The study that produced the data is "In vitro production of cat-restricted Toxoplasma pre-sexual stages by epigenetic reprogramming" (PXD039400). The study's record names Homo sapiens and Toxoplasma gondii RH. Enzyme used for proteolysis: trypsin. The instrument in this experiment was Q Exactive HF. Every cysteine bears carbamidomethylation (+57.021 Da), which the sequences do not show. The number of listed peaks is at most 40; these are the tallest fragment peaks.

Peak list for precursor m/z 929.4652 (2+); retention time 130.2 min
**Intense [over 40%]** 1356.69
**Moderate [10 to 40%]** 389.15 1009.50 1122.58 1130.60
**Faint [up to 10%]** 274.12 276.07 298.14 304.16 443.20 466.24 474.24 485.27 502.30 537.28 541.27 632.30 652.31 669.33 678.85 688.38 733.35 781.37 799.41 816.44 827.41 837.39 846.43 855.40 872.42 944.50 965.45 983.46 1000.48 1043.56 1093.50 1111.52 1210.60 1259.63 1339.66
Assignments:
  502.30 y4
  688.38 y5 +W
  816.44 y6 +Q
  944.50 y7 +Q
  1043.56 y8 +V
  1130.60 y9 +S
  1356.69 y11 +PE
  678.85 y11(2+)
  274.12 b2 +LC
  389.15 b3 +D
  485.27 y4-NH3
  799.41 y6-NH3
  1339.66 y11-NH3
  276.07 int CD
  443.20 int QQW
  541.27 int PESVQ
  669.33 int PESVQQ
Candidate peptides:
1. LCDIPESVQQWQQVK	near certain
Modified residues: only the fixed ones
Theoretical neutral mass: 1856.9091 Da
Mass error: +3.6 ppm
Matched intensity: 64%
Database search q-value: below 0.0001
Source protein: La domain protein (BN1205_015960, B9Q5F3)
Residues: 206-220
Stretches of unproven order: L1-C2, P5-E6, Q12-K15